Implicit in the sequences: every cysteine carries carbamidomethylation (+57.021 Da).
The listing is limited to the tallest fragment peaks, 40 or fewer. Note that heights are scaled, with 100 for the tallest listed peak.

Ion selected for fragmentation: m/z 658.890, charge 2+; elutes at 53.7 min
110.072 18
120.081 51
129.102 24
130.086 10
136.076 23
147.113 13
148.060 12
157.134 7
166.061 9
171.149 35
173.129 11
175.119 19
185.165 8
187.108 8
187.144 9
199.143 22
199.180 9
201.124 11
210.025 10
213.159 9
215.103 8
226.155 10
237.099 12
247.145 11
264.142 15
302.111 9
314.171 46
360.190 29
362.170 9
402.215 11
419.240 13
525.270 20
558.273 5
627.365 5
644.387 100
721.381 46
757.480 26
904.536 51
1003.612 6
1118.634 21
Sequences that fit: {"VVDVFIPKPFR": "99%"}
PTMs: none
Chemical formula: C65H101N15O14
Matched intensity: 59%
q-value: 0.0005
Protein: TAR DNA-binding protein 43 (Tardbp, Q921F2)
Residues: 217-227
Observed mass: 1315.765 Da
Termini: one end was not made by the enzyme
Order taken from the database: P7-K8, P9-F10
Assigned peaks:
110.072 18 (?)
120.081 51 (imm. F)
129.102 24 (?)
130.086 10 (?)
136.076 23 (?)
147.113 13 (?)
148.060 12 (?)
157.134 7 (?)
166.061 9 (?)
171.149 35 (a2)
173.129 11 (?)
175.119 19 (y1)
185.165 8 (?)
187.108 8 (internal VD-CO)
187.144 9 (?)
199.143 22 (b2)
199.180 9 (?)
201.124 11 (?)
210.025 10 (?)
213.159 9 (?)
215.103 8 (internal VD)
226.155 10 (internal PK)
237.099 12 (?)
247.145 11 (internal VF)
264.142 15 (?)
302.111 9 (?)
314.171 46 (b3)
360.190 29 (?)
362.170 9 (internal DVF)
402.215 11 (y3-NH3)
419.240 13 (y3)
525.270 20 (?)
558.273 5 (?)
627.365 5 (y5-NH3)
644.387 100 (y5)
721.381 46 (?)
757.480 26 (y6)
904.536 51 (y7)
1003.612 6 (y8)
1118.634 21 (y9)

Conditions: The biological material was derived from Mus musculus. Peptides were produced with trypsin as the protease. Recorded on Q Exactive HF.